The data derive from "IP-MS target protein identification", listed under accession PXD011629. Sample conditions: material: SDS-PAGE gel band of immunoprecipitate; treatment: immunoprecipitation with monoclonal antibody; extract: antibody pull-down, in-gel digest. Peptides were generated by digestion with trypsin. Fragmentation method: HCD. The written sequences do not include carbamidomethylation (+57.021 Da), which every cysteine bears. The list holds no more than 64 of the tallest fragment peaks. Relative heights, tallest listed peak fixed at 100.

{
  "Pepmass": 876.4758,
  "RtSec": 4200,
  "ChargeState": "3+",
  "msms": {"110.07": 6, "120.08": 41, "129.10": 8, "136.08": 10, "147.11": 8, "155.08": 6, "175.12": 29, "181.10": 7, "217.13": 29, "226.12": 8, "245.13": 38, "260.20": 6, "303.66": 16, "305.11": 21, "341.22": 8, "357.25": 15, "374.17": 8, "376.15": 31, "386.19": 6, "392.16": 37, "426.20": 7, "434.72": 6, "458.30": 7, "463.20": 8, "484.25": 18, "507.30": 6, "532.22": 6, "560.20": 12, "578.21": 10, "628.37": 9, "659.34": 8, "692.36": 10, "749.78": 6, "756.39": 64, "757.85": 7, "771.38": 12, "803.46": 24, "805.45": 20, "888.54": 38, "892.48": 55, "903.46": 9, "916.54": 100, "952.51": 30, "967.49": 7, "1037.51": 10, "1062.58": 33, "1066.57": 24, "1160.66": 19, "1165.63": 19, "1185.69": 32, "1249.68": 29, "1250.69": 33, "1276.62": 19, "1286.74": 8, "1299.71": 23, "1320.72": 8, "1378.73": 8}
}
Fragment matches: y1 147.11 | y2 260.20 | y3 357.25 | y4 458.30 | y6 692.36 | y7 805.45 | y8 952.51 | y11 1249.68 | y12 1320.72 | b7 803.46 | b8 916.54 | b9++ 507.30 | b10 1160.66 | b12 1378.73 | y1-H2O 129.10 | y6-CH4SO 628.37 | y11-CH4SO 1185.69 | a8 888.54 | internal-PFM(ox) 392.16 | internal-PFM(ox)A 463.20 | imm F 120.08 | y11 13C 1250.69
Sequences that fit:
  LFRPAAFLPFM(ox)APTVFLSM(ox)TPLK (secure)
Modified residues: oxidation on M11 and oxidation on M19; Calculated mass: 2626.4055 Da; Precursor error: +0.0 ppm; Explained intensity: 46%; Cleavages seen: 13 of 22; Protein match: Sideroflexin-4 (SFXN4, Q6P4A7)